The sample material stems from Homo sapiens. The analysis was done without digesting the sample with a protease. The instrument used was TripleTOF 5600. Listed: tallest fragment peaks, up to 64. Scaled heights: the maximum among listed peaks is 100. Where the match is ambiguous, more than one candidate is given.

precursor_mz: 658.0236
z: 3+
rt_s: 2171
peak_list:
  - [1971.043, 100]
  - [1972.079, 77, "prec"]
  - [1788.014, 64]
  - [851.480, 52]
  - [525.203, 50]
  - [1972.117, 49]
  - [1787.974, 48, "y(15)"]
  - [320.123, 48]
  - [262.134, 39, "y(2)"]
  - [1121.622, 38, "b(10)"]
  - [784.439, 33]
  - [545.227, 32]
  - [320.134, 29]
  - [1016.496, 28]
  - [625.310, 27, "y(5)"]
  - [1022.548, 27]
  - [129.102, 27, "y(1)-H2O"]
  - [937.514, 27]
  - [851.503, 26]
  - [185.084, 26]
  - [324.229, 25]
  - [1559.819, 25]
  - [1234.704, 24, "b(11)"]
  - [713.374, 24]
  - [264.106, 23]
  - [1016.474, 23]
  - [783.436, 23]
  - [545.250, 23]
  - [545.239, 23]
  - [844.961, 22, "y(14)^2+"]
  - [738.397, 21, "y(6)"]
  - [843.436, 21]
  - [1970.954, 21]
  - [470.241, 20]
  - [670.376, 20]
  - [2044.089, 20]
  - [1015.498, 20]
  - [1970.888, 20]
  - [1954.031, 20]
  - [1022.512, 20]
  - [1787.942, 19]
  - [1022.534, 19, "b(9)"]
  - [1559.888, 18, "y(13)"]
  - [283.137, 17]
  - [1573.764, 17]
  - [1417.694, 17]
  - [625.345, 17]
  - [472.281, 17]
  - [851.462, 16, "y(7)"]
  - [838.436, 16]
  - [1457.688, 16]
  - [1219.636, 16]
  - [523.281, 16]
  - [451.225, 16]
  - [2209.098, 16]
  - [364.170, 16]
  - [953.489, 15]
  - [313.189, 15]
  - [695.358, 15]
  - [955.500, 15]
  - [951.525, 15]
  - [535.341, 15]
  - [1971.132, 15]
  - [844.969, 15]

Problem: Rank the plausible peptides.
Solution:
1. SPVELREPNVLICFIDK | 0.99